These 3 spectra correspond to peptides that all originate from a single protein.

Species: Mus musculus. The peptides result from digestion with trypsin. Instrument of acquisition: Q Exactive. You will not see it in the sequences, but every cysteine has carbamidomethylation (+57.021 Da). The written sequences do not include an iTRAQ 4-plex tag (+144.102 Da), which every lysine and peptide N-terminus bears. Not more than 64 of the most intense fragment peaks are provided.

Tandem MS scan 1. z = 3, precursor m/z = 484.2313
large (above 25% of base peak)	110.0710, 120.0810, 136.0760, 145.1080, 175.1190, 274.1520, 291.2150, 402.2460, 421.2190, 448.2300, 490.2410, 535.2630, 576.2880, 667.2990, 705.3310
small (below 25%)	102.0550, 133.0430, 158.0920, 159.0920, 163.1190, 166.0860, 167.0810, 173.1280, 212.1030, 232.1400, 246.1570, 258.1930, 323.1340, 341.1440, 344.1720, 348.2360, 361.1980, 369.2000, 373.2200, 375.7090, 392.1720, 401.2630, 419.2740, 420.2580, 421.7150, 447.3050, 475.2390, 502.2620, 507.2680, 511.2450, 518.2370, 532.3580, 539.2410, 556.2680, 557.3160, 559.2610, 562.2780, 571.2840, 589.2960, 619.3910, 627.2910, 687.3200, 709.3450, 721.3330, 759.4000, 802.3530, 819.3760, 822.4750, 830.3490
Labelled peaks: 102.0550 imm. E, 120.0810 imm. F, 145.1080 tag ion, 158.0920 y1-NH3, 159.0920 imm. W, 175.1190 y1, 212.1030 internal NP, 246.1570 a1, 274.1520 b1, 323.1340 internal PNE-H2O, 341.1440 internal PNE, 344.1720 y2-NH3, 361.1980 y2, 421.2190 b2, 448.2300 y3, 507.2680 a3, 518.2370 b3-NH3, 535.2630 b3, 559.2610 y4-NH3, 576.2880 y4, 687.3200 y5-H2O, 705.3310 y5, 802.3530 y6-NH3, 819.3760 y6
Proposed sequence: EFNPNEQSWR, confident, 99%

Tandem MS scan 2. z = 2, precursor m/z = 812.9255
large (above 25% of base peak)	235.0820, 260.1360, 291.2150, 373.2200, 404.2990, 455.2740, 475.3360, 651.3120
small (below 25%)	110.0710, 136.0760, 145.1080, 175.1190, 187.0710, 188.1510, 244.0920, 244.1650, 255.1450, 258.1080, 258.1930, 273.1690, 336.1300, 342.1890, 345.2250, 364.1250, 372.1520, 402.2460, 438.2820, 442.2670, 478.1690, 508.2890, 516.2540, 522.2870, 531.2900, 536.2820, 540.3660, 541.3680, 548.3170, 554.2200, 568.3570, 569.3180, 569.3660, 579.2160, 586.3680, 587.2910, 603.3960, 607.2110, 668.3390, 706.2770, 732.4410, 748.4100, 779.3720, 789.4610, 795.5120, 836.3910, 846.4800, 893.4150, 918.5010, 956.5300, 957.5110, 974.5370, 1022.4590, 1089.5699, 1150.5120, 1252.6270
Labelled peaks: 136.0760 imm. Y, 145.1080 tag ion, 187.0710 internal GE, 244.0920 internal DQ, 258.1080 internal EQ, 260.1360 b1, 291.2150 y1, 345.2250 a2, 372.1520 internal QGGE, 373.2200 b2, 404.2990 y2, 475.3360 y3, 508.2890 a3, 536.2820 b3, 586.3680 y4-NH3, 603.3960 y4, 651.3120 b4, 732.4410 y5, 779.3720 b5, 789.4610 y6, 836.3910 b6, 846.4800 y7, 893.4150 b7, 956.5300 y8-H2O, 957.5110 y8-NH3, 974.5370 y8, 1022.4590 b8, 1089.5699 y9, 1150.5120 b9, 1252.6270 y10
Proposed sequence: DIYDQGGEQAIK, confident, 99%

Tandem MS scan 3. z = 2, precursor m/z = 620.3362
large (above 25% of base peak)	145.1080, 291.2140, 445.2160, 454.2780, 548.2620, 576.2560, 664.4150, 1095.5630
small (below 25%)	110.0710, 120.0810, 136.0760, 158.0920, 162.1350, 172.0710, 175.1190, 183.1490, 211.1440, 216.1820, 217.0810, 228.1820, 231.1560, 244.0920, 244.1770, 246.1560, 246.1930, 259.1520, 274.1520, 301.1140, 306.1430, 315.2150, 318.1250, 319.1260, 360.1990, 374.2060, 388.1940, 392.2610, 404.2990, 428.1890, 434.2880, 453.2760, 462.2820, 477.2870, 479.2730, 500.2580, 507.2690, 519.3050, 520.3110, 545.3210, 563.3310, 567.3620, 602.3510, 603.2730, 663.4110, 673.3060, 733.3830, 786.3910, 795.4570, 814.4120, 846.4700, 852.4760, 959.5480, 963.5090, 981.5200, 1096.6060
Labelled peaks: 136.0760 imm. Y, 145.1080 tag ion, 183.1490 internal PI-CO, 211.1440 internal PI, 231.1560 a1, 259.1520 b1, 291.2140 y1, 360.1990 a2, 374.2060 internal PIY, 388.1940 b2, 428.1890 b3-NH3, 445.2160 b3, 454.2780 y2, 548.2620 a4, 567.3620 y3, 576.2560 b4, 664.4150 y4, 673.3060 b5, 786.3910 b6, 795.4570 y5, 852.4760 y6, 963.5090 y7-H2O, 981.5200 y7
Proposed sequence: NEGMPIYK, confident, 99%

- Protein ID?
  DnaJ homolog subfamily A member 4 (Dnaja4, Q9JMC3).

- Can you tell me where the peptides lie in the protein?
  DIYDQGGEQAIK (62-73), NEGMPIYK (306-313), EFNPNEQSWR (366-375).

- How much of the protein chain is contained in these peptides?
  Coverage 8% (30/397 residues).